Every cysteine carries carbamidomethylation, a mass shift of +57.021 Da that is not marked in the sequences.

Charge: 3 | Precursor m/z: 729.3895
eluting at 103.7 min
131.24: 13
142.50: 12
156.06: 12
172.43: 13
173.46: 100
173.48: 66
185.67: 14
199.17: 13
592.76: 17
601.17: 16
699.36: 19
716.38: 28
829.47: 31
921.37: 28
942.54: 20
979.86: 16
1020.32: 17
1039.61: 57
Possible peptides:
#1 SGTTWMQEILPLLLNGGDLK: probable
Modified residues: none | Formula: C98H160N24O30S | Intensity explained: 37% | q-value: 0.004 | Measured neutral mass: 2185.147 Da | Residues the ladder does not order: S1-E8, L14-K20
Interpreted peaks: y10+ (1039.61), y8+ (829.47), y7+ (716.38), b8+ (921.37), y9+ (942.54), y7-NH3+ (699.36)

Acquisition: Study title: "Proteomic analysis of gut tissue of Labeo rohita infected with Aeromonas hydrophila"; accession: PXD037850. The sample material stems from Labeo rohita. SDS lysis, FASP trypsin digestion, C18 tip cleanup; 1 ug peptides on Easy-nLC 1200 with Orbitrap Fusion, 120 min gradient, DDA, label-free quantification. Sample conditions: material: intestine tissue; treatment: vehicle (PBS injection); time: 48 hours post infection. Proteolysis: trypsin. Acquisition: HCD on Orbitrap Fusion.